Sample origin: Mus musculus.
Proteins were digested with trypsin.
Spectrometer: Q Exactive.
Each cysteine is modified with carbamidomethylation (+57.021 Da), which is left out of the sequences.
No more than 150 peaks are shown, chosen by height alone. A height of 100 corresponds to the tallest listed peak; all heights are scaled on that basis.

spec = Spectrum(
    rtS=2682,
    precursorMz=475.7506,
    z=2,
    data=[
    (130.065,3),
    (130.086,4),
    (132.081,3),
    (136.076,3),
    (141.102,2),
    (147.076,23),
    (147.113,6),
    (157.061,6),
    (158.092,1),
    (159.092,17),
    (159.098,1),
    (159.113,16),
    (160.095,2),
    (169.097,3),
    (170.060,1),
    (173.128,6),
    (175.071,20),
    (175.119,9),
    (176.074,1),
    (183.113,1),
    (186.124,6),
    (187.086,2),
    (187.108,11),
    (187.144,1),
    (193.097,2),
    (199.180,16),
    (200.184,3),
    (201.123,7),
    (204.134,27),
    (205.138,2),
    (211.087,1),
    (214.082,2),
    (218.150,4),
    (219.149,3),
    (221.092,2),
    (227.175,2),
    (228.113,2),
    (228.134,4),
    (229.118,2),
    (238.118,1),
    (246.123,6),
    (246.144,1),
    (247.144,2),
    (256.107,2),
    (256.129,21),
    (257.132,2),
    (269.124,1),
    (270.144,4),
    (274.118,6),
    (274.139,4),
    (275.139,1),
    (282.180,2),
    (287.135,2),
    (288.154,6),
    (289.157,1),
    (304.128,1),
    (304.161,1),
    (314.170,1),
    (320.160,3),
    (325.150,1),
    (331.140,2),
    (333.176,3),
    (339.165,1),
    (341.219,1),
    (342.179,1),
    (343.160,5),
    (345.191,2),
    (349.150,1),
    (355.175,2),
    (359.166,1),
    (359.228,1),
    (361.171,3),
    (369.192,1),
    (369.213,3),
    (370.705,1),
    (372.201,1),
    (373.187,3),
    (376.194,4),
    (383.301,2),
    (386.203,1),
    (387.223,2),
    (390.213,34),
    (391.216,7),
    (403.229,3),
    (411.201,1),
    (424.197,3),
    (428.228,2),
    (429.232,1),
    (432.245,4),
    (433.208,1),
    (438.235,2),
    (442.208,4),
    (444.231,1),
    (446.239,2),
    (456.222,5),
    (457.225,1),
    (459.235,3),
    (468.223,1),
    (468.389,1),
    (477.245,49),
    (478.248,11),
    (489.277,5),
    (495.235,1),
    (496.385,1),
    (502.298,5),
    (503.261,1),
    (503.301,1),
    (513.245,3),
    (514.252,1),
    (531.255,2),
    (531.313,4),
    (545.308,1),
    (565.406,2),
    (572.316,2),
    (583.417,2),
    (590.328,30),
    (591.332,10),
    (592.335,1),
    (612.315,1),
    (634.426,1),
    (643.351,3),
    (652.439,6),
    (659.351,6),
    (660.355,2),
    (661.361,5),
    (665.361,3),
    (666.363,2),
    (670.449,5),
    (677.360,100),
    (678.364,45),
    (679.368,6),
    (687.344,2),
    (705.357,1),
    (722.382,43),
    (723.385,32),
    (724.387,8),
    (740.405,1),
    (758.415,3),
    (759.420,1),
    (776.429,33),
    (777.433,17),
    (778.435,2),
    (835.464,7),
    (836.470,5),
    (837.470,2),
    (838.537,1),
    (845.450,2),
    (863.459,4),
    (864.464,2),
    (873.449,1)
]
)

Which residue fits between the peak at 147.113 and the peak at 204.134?
The residue mass of glycine (G) is 57.021, which matches the gap of 57.021.

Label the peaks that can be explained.
y1-NH3 = 130.086 | a2 = 147.076 | y1 = 147.113 | b2-H2O = 157.061 | immonium W = 159.092 | immonium W isotope = 160.095 | int SL-CO = 173.128 | b2 = 175.071 | b2 isotope = 176.074 | int SL-H2O = 183.113 | y2-H2O = 186.124 | y2-NH3 = 187.108 | int SL = 201.123 | y2 = 204.134 | y2 isotope = 205.138 | int SW-CO = 246.123 | a3 = 246.144 | int SW-H2O = 256.107 | b3-H2O = 256.129 | b3-H2O isotope = 257.132 | int SLS-H2O = 270.144 | int SW = 274.118 | b3 = 274.139 | int SLS = 288.154 | int SLS isotope = 289.157 | int SWG = 331.140 | a4 = 333.176 | b4-H2O = 343.160 | b4 = 361.171 | y3-H2O = 372.201 | y3-NH3 = 373.187 | int SVSL = 387.223 | y3 = 390.213 | y3 isotope = 391.216 | y4-H2O = 459.235 | y5-H2O = 572.316 | y5 = 590.328 | y5 isotope = 591.332 | y5 2nd isotope = 592.335 | y6-H2O = 659.351 | y6-H2O isotope = 660.355 | y6 = 677.360 | y6 isotope = 678.364 | y6 2nd isotope = 679.368 | y7-H2O = 758.415 | y7-H2O isotope = 759.420 | y7 = 776.429 | y7 isotope = 777.433 | y7 2nd isotope = 778.435 | y8-H2O = 845.450 | y8 = 863.459 | y8 isotope = 864.464

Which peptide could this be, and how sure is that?
SSVSLSWGK
Confidence: 99%
Next best: none in contention

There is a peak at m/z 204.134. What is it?
The peak at m/z 204.134 is assigned to y2, which represents the last 2 residues (GK), charge 1+.